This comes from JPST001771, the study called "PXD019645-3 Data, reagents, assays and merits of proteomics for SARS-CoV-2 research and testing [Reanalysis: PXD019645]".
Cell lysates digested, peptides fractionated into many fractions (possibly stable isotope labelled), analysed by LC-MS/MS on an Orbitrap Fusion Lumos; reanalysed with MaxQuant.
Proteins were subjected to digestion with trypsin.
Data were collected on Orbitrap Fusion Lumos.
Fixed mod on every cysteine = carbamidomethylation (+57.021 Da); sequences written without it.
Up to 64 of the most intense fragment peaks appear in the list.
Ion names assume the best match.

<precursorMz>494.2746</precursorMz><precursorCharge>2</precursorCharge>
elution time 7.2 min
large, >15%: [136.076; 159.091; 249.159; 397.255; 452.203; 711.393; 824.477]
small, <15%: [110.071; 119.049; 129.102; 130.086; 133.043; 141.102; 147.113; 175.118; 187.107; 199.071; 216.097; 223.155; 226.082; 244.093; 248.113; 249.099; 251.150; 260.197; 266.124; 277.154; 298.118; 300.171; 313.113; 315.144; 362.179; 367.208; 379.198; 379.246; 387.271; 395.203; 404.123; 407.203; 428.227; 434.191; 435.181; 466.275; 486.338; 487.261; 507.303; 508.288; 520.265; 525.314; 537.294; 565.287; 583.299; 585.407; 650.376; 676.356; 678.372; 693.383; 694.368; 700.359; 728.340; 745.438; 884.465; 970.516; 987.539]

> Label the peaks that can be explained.
147.113  y1
260.197  y2
397.255  y3
525.314  y4
711.393  y5
824.477  y6
277.154  b2
129.102  y1-H2O
130.086  y1-NH3
379.246  y3-H2O
507.303  y4-H2O
508.288  y4-NH3
694.368  y5-NH3
249.159  a2
987.539  parent
223.155  int HL-CO
251.150  int HL
266.124  int QH
300.171  int LW
315.144  int WQ
428.227  int LWQ
452.203  int WQH
565.287  int LWQH
110.071  Imm-H
136.076  Imm-Y
159.091  Imm-W

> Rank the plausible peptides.
YLWQHLK
Match confidence: near certain

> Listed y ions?
y1, y2, y3, y4, y5 and y6.

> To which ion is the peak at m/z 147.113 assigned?
Assignment for m/z 147.113: y1, i.e. the last residue (K), charge 1+.

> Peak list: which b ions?
b2.